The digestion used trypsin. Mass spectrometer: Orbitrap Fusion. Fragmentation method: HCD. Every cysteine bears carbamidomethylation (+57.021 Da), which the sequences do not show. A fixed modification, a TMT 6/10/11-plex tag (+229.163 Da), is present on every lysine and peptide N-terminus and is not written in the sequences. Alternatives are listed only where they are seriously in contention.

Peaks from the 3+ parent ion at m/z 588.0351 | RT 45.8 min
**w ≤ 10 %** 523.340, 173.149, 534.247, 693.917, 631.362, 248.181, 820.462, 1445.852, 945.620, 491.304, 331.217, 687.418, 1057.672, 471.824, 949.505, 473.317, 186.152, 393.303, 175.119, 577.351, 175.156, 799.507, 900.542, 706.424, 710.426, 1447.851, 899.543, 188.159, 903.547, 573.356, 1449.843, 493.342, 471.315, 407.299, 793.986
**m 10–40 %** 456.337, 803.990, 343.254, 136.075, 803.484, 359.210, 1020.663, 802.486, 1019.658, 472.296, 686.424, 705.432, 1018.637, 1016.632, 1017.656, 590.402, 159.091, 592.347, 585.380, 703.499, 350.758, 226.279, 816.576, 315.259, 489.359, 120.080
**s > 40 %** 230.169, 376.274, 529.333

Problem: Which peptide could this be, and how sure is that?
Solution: LKIEDITDK 0.98

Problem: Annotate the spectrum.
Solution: tag ion (230.169) | a(1) (315.259) | b(1) (343.254) | b(2)^2 (350.758) | y(1) (376.274) | b(3)^2 (407.299) | b(4)^2 (471.824) | y(2) (491.304) | b(5)^2 (529.333) | y(3) (592.347) | y(4)-H2O (687.418) | b(8)^2 (693.917) | y(4) (705.432) | y(8)^2 (710.426) | y(5) (820.462) | y(6) (949.505) | b(5) (1057.672)

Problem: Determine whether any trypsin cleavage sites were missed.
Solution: 1: after K2.

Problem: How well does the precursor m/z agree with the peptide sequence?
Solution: Compared with the calculated m/z (588.0358), the error amounts to -1.2 ppm.

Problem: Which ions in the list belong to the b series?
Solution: b1, b2, b3, b4, b5 and b8.

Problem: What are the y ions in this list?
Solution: y1, y2, y3, y4, y5, y6 and y8.